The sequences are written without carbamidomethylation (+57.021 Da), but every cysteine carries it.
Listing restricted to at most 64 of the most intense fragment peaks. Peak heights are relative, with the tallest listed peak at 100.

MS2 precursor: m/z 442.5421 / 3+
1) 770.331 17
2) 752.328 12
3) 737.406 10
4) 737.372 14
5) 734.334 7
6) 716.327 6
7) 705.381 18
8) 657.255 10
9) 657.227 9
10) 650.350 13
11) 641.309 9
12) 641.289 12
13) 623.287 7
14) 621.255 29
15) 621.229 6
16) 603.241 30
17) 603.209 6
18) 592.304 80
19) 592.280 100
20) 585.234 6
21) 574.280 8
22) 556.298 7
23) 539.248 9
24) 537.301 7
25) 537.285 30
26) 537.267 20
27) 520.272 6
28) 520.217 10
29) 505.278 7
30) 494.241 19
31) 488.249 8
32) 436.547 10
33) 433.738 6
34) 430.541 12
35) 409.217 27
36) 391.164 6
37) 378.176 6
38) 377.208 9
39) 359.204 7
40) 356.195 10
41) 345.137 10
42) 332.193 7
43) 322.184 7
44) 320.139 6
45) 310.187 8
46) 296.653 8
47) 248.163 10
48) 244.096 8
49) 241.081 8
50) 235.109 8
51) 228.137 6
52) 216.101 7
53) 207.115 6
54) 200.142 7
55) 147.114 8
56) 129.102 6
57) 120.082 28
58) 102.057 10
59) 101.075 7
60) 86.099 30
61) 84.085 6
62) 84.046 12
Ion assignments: 147.114: y1 +K, 248.163: y2 +T, 377.208: y3 +E, 592.304: y5 +SQ, 296.653: y5 2+, 705.381: y6 +L, 244.096: b2 +QD, 391.164: b3 +F, 520.217: b4 +E, 621.255: b5 +T, 734.334: b6 +L, 129.102: y1-H2O, 488.249: y4-NH3, 574.280: y5-H2O, 603.241: b5-H2O, 716.327: b6-H2O, 216.101: a2, 436.547: p-H2O 3+, 84.046: Imm-E-H2O, 86.099: Imm-L/I, 102.057: Imm-E, 120.082: Imm-F
Likeliest peptide: QDFETLSQETK
Confidence: 99%
Molecular formula: C56H88N14O23
Monoisotopic mass: 1324.6147 Da
Intensity explained: 42%
Bonds covered: 8 of 10
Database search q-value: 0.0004
From protein: Early endosome antigen 1 (EEA1, Q15075)
Neutral mass: 1324.604 Da
Order taken from the database: Q1-D2, S7-Q8

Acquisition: The sample was prepared from Homo sapiens. The sample was digested using trypsin. Acquired on TripleTOF 5600.